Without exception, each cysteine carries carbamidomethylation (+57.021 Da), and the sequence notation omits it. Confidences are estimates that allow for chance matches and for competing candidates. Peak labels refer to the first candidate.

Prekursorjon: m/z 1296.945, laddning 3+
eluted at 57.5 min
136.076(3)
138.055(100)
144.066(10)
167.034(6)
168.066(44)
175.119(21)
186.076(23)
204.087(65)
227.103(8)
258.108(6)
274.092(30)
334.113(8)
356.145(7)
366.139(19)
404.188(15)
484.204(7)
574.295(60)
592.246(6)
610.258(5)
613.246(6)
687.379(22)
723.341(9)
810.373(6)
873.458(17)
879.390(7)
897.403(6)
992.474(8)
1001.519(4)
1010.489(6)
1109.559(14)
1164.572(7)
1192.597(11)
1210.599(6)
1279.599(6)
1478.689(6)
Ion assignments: 574.295 is y(5), 687.379 is y(6), 175.119 is y(1), 873.458 is y(7), 404.188 is y(3), 1109.559 is b(10), 1192.597 is b(11)-H2O, 723.341 is b(6), 227.103 is int PE, 992.474 is b(9)-H2O, 356.145 is int PEE, 1164.572 is y(9), 879.390 is b(8)-H2O, 484.204 is int PEEQ, 613.246 is int PEEQE, 1279.599 is y(10), 897.403 is b(8), 1210.599 is b(11), 258.108 is b(2), 1478.689 is y(12), 1010.489 is b(9), 810.373 is b(7), 592.246 is b(5)-H2O, 610.258 is b(5), 1001.519 is y(8), 136.076 is Y immonium
Sequence: EQQSHLSSIVTPEEQEFVNNNAQDYQWIGLNDR - 99%
Chemical formula: C167H250N48O60
Theoretical neutral mass: 3887.7987 Da
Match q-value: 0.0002
Measured neutral mass: 3887.813 Da
Residues the ladder does not order: E1-Q2, Q3-H5, P12-N21, A22-Q23, G29-L30, N31-D32

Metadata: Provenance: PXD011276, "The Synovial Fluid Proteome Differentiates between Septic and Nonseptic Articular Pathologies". The biological material was derived from Equus caballus. Synovial fluid treated with hyaluronidase, low-abundance proteins enriched with ProteoMiner beads, on-bead trypsin digestion with RapiGest; nano-LC C18 2 h gradient, Q Exactive HF positive DDA top12 HCD; Progenesis QI label-free quantification. enzyme=trypsin.